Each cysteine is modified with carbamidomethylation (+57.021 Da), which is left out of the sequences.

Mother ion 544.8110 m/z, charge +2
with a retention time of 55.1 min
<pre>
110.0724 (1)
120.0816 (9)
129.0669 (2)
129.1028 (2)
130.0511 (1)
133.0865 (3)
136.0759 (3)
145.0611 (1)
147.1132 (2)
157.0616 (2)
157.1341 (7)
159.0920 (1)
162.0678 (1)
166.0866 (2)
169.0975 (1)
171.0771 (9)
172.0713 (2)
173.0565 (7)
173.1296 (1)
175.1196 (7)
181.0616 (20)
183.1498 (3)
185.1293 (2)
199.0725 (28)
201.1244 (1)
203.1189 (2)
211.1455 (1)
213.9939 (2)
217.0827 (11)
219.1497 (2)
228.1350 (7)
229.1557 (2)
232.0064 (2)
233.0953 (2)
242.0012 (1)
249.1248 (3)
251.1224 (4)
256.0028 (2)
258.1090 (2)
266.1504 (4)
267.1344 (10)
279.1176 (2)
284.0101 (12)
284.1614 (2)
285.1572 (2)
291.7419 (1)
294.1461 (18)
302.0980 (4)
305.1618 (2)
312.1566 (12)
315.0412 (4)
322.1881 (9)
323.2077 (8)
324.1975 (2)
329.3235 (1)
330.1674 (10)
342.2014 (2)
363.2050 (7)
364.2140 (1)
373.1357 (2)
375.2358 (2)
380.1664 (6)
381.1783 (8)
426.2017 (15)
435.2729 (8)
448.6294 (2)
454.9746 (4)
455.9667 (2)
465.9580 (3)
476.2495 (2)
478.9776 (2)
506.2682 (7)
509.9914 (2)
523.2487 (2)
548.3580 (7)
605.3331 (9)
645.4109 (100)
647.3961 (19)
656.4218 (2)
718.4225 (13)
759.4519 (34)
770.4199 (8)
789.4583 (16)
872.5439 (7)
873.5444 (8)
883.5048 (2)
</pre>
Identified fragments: F immonium 120.0816, b1 130.0511, int SL-CO 173.1296, y1 175.1196, int PI-CO 183.1498, b2-H2O 199.0725, int SL 201.1244, int PI 211.1455, b2 217.0827, int LN 228.1350, y2-NH3 305.1618, b3-H2O 312.1566, y2 322.1881, y5++ 323.2077, b3 330.1674, b4-H2O 426.2017, y3 435.2729, b5-H2O 523.2487, y4 548.3580, y5 645.4109, y6 759.4519, y7 872.5439, y7 13C 873.5444
Best match: [Acetyl]-SSLNPILFR (prob. 99%)
Modifications: acetylation on the N-terminus
Chemical formula: C50H81N13O14
Error: +4.5 ppm
Matched intensity: 52%
From protein: Dolichyl-diphosphooligosaccharide--protein glycosyltransferase 48 kDa subunit (DDOST, P39656)
Residues: 190-198
Organism: Homo sapiens
Stretches of unproven order: none

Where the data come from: The sample derives from Homo sapiens. The peptides result from digestion with trypsin. Ions fragmented via HCD.